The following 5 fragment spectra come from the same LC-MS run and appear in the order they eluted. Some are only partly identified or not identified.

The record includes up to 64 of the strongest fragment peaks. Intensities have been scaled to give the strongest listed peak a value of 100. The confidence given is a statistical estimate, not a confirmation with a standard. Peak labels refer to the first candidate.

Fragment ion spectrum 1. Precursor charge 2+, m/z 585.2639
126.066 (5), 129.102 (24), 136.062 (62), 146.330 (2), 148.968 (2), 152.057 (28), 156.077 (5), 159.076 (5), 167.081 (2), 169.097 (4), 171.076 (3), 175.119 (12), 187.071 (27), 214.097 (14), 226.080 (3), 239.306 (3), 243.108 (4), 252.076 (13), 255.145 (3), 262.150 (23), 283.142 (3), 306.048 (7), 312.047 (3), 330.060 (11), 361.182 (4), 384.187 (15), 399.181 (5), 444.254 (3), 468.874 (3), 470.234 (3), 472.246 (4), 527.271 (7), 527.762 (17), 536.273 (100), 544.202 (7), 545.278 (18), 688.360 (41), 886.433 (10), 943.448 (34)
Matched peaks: 175.119 -> y1 +R, 262.150 -> y2 +S, 688.360 -> y6, 886.433 -> y8-H3PO4, 943.448 -> y9-H3PO4, 169.097 -> b2-NH3, 384.187 -> b4-H3PO4, 536.273 -> precursor-H3PO4^2, 159.076 -> GE-CO internal, 187.071 -> GE internal
Shortlist:
1. KGES[Phospho]PSLESR - strong, 95%
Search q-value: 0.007; Taxon: Homo sapiens; Neutral mass: 1168.513 Da; Order not fixed by the main ion series: K1-S4, P5-E8

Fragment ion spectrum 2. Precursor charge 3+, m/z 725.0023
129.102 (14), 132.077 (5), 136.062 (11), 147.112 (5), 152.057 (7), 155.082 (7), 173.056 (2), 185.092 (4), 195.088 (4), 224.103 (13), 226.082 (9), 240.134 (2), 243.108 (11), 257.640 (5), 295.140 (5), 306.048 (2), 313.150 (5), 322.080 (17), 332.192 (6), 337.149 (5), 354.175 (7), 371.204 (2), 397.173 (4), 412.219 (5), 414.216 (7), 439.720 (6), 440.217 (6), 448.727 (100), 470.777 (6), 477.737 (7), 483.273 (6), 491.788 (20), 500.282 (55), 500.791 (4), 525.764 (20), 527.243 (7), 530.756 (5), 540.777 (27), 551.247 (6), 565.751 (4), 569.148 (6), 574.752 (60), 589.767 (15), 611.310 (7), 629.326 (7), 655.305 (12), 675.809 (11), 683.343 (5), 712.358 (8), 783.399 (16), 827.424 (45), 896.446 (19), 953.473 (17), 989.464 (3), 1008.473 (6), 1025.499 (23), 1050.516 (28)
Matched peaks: no assignments
Shortlist: unassigned
Neutral mass: 2171.985 Da

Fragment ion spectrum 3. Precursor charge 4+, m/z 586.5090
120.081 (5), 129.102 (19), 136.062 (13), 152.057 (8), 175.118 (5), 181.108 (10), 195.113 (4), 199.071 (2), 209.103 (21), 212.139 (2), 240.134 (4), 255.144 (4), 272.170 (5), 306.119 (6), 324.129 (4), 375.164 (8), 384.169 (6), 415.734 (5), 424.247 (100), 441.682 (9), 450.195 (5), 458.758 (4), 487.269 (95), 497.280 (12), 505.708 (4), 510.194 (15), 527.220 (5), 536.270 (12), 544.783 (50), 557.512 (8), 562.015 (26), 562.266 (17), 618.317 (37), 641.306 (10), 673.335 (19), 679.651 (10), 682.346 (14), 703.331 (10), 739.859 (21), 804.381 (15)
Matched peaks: no assignments
Shortlist: not identified
Neutral mass: 2342.007 Da

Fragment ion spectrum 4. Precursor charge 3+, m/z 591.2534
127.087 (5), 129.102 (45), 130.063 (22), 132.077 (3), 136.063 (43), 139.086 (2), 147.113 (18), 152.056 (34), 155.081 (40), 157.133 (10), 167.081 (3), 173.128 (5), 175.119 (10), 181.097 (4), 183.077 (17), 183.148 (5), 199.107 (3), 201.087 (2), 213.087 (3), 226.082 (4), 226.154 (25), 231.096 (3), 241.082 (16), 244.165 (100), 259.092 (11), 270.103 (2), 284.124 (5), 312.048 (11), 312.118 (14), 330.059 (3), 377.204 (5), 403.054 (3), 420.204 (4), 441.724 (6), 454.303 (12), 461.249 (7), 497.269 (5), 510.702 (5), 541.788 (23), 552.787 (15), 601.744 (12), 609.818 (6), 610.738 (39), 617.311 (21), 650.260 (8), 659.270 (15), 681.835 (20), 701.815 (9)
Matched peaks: 147.113 -> y1 +K, 244.165 -> y2 +P, 454.303 -> y4 +PL, 183.077 -> b2 +[Gln->pyro-Glu]-QA, 312.118 -> b3 +E, 129.102 -> y1-H2O, 226.154 -> y2-H2O, 552.787 -> y10-H3PO4^2, 617.311 -> y11-H3PO4^2, 681.835 -> y12-H3PO4^2, 610.738 -> b11-H3PO4^2, 659.270 -> b12-H3PO4^2, 155.081 -> a2, 284.124 -> a3, 201.087 -> AE internal, 231.096 -> EE-CO internal, 241.082 -> EE-H2O internal, 259.092 -> EE internal
Shortlist:
1. [Gln->pyro-Glu]-QAEEEC[Carbamidomethyl]AHRGS[Phospho]PLPK - very strong, 98%
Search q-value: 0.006; Taxon: Homo sapiens; Neutral mass: 1770.738 Da; Order not fixed by the main ion series: Q1-A2, E4-S11, P12-L13

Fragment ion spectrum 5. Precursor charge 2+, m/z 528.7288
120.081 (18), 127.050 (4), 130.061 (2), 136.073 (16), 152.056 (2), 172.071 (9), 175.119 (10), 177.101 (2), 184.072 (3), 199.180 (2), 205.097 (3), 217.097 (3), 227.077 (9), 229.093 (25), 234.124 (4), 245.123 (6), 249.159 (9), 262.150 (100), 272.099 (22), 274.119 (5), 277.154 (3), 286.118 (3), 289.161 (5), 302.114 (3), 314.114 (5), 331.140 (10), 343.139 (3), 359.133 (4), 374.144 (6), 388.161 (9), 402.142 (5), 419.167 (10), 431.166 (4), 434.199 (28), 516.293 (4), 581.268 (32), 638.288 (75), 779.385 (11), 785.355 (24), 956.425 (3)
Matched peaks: no assignments
Shortlist: unidentified
Neutral mass: 1055.443 Da

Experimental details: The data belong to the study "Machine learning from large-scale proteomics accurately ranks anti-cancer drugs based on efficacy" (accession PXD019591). The sample material stems from Homo sapiens. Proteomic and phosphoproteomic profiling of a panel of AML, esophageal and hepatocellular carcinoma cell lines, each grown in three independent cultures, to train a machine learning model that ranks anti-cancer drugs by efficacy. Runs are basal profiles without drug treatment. Experimental condition: material: cancer cell line. The proteins had been digested by trypsin. Mass spectrometer used: Q Exactive Plus.